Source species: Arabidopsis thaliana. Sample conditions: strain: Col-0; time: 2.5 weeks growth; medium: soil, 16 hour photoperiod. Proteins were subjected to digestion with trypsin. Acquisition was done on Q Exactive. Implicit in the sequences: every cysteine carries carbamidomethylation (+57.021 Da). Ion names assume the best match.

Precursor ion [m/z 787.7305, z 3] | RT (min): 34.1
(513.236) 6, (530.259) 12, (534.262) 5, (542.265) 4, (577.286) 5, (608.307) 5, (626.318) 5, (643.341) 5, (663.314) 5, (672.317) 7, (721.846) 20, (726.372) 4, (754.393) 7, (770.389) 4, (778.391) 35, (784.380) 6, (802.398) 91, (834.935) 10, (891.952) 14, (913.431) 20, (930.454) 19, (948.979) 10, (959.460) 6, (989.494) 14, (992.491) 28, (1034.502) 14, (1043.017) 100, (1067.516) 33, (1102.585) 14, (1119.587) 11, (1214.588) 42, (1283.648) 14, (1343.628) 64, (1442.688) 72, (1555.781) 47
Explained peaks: y5 at 577.286; y7 +PQ at 802.398; y8 +Q at 930.454; y9 +H at 1067.516; y9++ at 534.262; y10 +F at 1214.588; y11 +E at 1343.628; y11++ at 672.317; y12 +V at 1442.688; y12++ at 721.846; y13 +L at 1555.781; y13++ at 778.391; y14++ +L at 834.935; y15++ +N at 891.952; y16++ +N at 948.979; y17++ +S at 992.491; y18++ +T at 1043.017; y7-H2O at 784.380; y8-NH3 at 913.431; y11-H2O++ at 663.314; y18-NH3++ at 1034.502
Candidate sequences:
- YLTSNNLLVEFHQPQTEEAK | 0.99
Modifications: none | Formula: C105H161N27O35 | Monoisotopic mass: 2360.1648 Da | Matched intensity: 85% | Bonds covered: 13 of 19